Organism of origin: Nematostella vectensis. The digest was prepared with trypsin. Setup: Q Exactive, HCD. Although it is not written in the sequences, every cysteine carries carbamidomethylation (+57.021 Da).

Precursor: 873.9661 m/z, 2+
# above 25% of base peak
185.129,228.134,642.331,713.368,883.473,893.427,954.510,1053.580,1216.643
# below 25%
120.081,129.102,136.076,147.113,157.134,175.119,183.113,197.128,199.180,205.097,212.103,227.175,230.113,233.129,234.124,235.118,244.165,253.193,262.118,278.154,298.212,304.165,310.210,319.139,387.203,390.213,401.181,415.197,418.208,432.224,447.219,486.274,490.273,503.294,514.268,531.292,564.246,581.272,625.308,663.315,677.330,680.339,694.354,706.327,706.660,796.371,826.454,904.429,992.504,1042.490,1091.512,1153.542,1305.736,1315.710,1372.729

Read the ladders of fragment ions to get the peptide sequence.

The precursor ion (m/z 873.9661, charge 2+) has a neutral mass of 1745.918 Da.

Here is the y series, read from the C-terminus and starting from water plus a proton (19.018):
y1 175.119: +156.101 = R
y ion 642.331: +467.212 = unidentified residues
y ion 713.368: +71.037 = A
y ion 826.454: +113.086 = L/I
y ion 883.473: +57.019 = G
y ion 954.510: +71.037 = A
y ion 1053.580: +99.070 = V
y ion 1216.643: +163.063 = Y
y ion 1315.710: +99.067 = V
y ion 1372.729: +57.019 = G
Going from the last y ion to the whole peptide (MH+): 374.20 = unidentified residues

Take a proton (1.007) as the start and read the b series from the N-terminus:
b2 228.134: +227.127 = a gap that could be A + R, or L/I + N, or Q + V
b4 432.224: +204.090 = a gap that could be F + G
b5 531.292: +99.068 = V
b6 694.354: +163.062 = Y

Given the precursor mass, the b ion at 228.134 and the y ion at 1372.729 break bonds that are 147.07 apart: F

Partial sequence: [227.127 Da]FGVYVAGLA[467.212 Da]R. L stands for leucine or isoleucine, which have the same mass.

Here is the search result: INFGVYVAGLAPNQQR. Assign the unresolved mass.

- IN: calculated 227.127, observed 227.127
- PNQQ: calculated 467.213, observed 467.212
Calculated mass 1745.921 Da; observed 1745.918 Da.

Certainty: very high, 99%
Annotated peaks: 120.081 [imm. F] | 136.076 [imm. Y] | 157.134 [internal LA-CO] | 175.119 [y1] | 185.129 [internal LA] | 205.097 [internal FG] | 212.103 [internal PN] | 228.134 [b2] | 234.124 [internal NF-CO] | 262.118 [internal NF] | 304.165 [internal FGV] | 319.139 [internal NFG] | 415.197 [b4-NH3] | 418.208 [internal NFGV] | 432.224 [b4] | 503.294 [a5] | 514.268 [b5-NH3] | 531.292 [b5] | 625.308 [y5-NH3] | 642.331 [y5] | 677.330 [b6-NH3] | 694.354 [b6] | 713.368 [y6] | 826.454 [y7] | 883.473 [y8] | 954.510 [y9] | 1053.580 [y10] | 1216.643 [y11] | 1315.710 [y12] | 1372.729 [y13]